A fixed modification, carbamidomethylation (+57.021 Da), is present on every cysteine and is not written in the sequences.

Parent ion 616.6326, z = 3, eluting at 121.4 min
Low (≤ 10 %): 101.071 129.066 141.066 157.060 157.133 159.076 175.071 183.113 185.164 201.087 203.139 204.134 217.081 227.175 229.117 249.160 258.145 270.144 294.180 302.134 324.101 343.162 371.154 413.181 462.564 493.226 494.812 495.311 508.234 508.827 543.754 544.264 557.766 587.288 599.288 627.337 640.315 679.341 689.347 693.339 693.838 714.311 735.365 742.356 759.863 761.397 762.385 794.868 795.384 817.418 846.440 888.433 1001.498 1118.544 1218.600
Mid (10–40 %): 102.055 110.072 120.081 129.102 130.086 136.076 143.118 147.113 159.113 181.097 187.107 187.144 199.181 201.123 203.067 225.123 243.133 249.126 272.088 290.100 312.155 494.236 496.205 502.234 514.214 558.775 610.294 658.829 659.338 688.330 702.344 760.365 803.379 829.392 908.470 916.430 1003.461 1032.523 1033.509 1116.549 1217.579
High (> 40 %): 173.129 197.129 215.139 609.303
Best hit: ELSDSVTLSSSDRMHAL
ID confidence: 99%
Molecular formula: C75H126N22O30S
Precursor neutral mass: 1846.876 Da
Residues whose order the peaks leave open: E1-L2, S11-D12, R13-H15, A16-L17
Assigned peaks:
102.055  a1+
110.072  immonium H
203.139  y2+
215.139  a2+
225.123  b2-H2O+
243.133  b2+
272.088  SDS-H2O internal
290.100  SDS internal
302.134  DSV internal
312.155  b3-H2O+
493.226  y9-H2O++
502.234  y9++
514.214  b5-H2O+
558.775  y10++
609.303  y11++
627.337  y5+
658.829  y12++
693.339  y13-H2O++
693.838  y13-NH3++
702.344  y13++
759.863  y14++
760.365  y14++ isotope
794.868  y15-NH3++
803.379  y15++
829.392  y7+
916.430  y8+
1003.461  y9+
1116.549  y10+
1217.579  y11+

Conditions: Biological source: Homo sapiens. Sample conditions: material: colorectal tissue, microdissected cells (FFPE); clinical group: cancer. Fragmentation = HCD.